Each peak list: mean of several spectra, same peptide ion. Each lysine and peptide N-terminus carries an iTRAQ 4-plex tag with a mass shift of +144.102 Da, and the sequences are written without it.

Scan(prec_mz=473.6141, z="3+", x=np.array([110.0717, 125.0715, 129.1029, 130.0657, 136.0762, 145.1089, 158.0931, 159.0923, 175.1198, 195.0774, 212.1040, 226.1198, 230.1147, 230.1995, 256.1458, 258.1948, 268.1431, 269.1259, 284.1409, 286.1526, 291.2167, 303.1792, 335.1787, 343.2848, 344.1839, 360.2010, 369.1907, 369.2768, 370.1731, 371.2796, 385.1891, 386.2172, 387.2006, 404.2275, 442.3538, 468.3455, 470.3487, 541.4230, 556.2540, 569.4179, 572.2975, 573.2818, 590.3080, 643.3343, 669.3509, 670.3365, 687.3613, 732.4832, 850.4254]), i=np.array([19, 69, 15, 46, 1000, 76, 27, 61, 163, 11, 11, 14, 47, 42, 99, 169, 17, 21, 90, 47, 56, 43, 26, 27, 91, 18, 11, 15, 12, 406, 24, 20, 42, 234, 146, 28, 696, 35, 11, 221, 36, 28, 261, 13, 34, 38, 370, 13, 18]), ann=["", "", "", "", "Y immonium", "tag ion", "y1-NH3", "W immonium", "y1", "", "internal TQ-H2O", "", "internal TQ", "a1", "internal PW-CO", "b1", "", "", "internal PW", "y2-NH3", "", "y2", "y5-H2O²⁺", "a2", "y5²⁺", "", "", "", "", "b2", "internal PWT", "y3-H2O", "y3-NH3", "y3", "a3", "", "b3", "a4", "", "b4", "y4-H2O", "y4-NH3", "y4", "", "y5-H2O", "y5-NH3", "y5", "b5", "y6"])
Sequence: LLVVYPWTQR (confidence 99%)
Mods: only the fixed ones
Monoisotopic mass: 1417.8204 Da
Cleavages seen: 9 of 9
Residues whose order the peaks leave open: none

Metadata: Species: Plasmodium falciparum. Fragmentation type: HCD.